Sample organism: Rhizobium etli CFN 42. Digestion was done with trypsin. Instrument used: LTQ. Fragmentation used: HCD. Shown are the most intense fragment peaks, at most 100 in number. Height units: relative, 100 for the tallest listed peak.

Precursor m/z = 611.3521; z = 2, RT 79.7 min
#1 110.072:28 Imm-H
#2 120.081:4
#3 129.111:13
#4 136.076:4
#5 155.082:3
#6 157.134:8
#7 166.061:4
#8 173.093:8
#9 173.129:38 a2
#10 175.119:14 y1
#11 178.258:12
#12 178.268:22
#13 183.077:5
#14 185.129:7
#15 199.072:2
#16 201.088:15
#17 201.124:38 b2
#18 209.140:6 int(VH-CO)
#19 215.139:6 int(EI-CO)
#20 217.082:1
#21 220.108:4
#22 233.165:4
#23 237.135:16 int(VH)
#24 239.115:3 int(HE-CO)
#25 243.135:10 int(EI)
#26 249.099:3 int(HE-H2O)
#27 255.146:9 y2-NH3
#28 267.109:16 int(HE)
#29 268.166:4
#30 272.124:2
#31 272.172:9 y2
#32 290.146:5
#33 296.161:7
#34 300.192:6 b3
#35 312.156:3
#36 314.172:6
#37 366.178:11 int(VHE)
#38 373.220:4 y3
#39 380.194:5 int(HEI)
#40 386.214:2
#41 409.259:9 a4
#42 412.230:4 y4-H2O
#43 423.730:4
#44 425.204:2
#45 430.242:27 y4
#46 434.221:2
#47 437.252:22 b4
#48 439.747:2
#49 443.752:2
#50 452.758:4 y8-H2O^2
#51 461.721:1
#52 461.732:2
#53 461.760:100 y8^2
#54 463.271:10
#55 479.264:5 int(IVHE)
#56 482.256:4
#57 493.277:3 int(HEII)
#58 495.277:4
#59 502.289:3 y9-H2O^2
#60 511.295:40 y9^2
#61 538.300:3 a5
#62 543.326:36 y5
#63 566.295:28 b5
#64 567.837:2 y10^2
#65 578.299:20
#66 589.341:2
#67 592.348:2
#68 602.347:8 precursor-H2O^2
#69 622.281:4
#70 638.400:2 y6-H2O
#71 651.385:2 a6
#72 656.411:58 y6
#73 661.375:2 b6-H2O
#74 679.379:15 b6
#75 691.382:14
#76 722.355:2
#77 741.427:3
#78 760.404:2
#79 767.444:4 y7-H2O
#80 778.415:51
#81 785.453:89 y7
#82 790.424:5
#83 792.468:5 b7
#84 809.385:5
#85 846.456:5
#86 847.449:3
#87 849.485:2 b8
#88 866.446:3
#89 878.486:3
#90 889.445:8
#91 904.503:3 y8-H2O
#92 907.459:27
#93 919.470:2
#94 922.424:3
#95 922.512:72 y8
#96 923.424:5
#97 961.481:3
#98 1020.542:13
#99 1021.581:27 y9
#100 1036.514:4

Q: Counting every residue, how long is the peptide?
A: It contains 11 residues.

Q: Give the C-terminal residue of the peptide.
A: Arginine, symbol R.

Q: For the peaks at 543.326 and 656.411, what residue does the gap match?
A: The spacing of 113.085 matches leucine or isoleucine (L/I), whose residue mass is 113.084.

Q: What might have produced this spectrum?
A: SIVHEIIGTPR
Confidence: 99%